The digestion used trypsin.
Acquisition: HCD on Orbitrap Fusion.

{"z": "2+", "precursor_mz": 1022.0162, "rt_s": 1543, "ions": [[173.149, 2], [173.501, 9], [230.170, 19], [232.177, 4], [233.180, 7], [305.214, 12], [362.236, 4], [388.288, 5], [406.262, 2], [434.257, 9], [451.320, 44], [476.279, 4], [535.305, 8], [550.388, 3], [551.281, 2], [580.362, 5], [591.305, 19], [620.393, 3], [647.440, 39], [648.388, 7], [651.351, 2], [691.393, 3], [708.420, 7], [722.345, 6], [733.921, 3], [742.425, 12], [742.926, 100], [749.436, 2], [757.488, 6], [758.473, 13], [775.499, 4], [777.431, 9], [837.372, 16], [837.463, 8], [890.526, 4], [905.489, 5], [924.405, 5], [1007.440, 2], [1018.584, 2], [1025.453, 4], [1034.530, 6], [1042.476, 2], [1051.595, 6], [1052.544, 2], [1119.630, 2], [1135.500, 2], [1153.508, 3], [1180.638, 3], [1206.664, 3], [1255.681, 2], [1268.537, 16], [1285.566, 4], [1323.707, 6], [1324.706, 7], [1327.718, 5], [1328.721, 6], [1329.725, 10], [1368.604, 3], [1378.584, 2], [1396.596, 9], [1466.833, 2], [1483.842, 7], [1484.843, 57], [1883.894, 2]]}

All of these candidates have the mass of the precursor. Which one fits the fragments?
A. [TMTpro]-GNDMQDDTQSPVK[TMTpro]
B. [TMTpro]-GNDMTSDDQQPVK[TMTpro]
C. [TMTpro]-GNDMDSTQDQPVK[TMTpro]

It is C, [TMTpro]-GNDMDSTQDQPVK[TMTpro]. Per candidate, the matched b and y ions number 8 for A, 12 for B and 18 for C.

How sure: 99%
Annotated peaks:
- y1, 451.320
- y3, 647.440
- b3, 591.305
- b9, 1268.537
- b5, 837.372
- y4-NH3, 758.473
- cleaved tag, 305.214
- b10, 1396.596
- y4-H2O, 757.488
- b4, 722.345
- b6, 924.405
- b7, 1025.453
- y5, 890.526
- y4, 775.499
- b1, 362.236
- b2, 476.279
- b8, 1153.508
- y8, 1206.664
- y2, 550.388
- a10, 1368.604
- b7-H2O, 1007.440
- y6, 1018.584
- y7, 1119.630
- b8-H2O, 1135.500
- b10-H2O, 1378.584